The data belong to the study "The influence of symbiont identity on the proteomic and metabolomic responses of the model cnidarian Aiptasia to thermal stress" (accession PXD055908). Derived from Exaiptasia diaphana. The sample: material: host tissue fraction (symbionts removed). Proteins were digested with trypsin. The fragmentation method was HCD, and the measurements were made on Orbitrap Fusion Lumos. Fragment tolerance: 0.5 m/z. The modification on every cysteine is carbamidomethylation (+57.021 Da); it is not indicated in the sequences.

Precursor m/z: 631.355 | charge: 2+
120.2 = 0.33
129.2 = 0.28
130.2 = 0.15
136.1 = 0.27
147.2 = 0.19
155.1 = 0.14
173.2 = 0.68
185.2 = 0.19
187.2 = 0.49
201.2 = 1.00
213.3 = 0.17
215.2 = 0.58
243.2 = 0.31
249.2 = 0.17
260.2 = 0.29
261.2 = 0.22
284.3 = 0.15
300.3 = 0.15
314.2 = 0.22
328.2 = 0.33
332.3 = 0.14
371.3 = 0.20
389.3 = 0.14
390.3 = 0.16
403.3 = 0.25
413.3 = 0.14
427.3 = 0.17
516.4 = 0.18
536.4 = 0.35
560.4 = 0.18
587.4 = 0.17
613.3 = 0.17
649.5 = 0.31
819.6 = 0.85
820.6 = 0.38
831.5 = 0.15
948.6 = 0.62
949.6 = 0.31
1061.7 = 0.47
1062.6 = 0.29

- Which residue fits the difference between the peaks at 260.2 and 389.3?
  The two peaks differ by 129.1; this matches glutamate (E), residue mass 129.0.

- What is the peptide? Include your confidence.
  #1 AELEGLIFELK | high, 99%

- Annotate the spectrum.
  201.2 is b2, 819.6 is y7, 173.2 is a2, 948.6 is y8, 1061.7 is y9, 820.6 is y7 M+1, 536.4 is y4, 120.2 is imm(F), 649.5 is y5, 243.2 is y2-NH3, 949.6 is y8 M+1, 1062.6 is y9 M+1, 260.2 is y2, 129.2 is y1-H2O, 314.2 is b3, 371.3 is y3-H2O, 147.2 is y1, 613.3 is b6, 389.3 is y3

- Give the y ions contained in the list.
  y1, y2, y3, y4, y5, y7, y8 and y9.

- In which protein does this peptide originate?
  EF-hand domain-containing protein (A0A913XKH1), residues 120 to 130.

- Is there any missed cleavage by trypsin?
  There are none.